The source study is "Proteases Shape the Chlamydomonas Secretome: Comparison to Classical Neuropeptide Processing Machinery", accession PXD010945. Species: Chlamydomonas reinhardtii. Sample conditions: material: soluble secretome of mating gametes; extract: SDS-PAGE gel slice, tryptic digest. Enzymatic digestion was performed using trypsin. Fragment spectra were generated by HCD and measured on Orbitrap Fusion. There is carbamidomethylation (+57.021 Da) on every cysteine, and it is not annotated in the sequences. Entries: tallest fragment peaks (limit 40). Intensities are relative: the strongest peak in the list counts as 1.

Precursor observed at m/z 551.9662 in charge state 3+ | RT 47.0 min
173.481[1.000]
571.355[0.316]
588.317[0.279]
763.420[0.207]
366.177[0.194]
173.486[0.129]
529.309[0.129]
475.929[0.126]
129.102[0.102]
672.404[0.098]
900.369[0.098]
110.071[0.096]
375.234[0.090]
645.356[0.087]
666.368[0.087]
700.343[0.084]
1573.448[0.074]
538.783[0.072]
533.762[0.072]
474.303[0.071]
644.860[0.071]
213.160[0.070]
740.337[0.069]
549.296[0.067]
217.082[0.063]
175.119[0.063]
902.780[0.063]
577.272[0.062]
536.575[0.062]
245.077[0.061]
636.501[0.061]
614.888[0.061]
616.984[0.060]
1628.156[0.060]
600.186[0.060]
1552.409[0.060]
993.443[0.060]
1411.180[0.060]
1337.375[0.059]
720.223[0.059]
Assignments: 175.119 (y1), 529.309 (y5), 666.368 (y6), 538.783 (y11^2), 588.317 (y12^2), 644.860 (y13^2), 475.929 (y14^3), 366.177 (b3), 110.071 (Imm-H), 645.356 (y13^2 13C)
Proposed peptide: LDHIVAGGQPHGLSPR
Chance of being right: 90%
Mods: none; Formula: C72H116N24O21; Error: +1.3 ppm; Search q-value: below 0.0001; From protein: Nudix hydrolase domain-containing protein (CHLRE_13g582201v5, A0A2K3D0H1); Position in protein: 161-176; Precursor neutral mass: 1652.877 Da